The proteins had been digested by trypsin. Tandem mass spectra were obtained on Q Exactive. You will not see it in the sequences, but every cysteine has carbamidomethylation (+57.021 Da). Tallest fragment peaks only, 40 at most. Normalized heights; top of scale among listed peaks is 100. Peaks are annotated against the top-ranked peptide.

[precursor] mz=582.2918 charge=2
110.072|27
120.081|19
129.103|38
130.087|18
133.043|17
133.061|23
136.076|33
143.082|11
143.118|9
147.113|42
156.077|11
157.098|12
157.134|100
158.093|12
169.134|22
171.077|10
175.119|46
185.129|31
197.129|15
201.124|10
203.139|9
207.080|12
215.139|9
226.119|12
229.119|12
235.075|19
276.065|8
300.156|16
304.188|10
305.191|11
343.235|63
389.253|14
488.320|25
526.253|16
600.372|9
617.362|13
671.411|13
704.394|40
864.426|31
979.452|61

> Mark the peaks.
- y1 +R, 175.12
- y3 +TL, 389.25
- y4 +V, 488.32
- y5 +E, 617.36
- y6 +S, 704.39
- y7 +C, 864.43
- y8 +D, 979.45
- b2 +AL, 185.13
- b3 +D, 300.16
- y1-NH3, 158.09
- a2, 157.13
- internal TL-H2O, 197.13
- internal VT, 201.12
- internal TL, 215.14
- internal LD, 229.12
- internal DC, 276.07
- immonium C(cam), 133.04

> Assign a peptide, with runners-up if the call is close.
ALDCSEVTLR, confident, 99%

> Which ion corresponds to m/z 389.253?
The annotation at m/z 389.253 is y3, which stands for the last 3 residues (TLR), charge 1+.

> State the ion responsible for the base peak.
m/z 157.134 is due to a2, that is, the first 2 residues (AL), charge 1+, minus CO.

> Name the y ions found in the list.
y1, y3, y4, y5, y6, y7 and y8.

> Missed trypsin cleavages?
None were missed.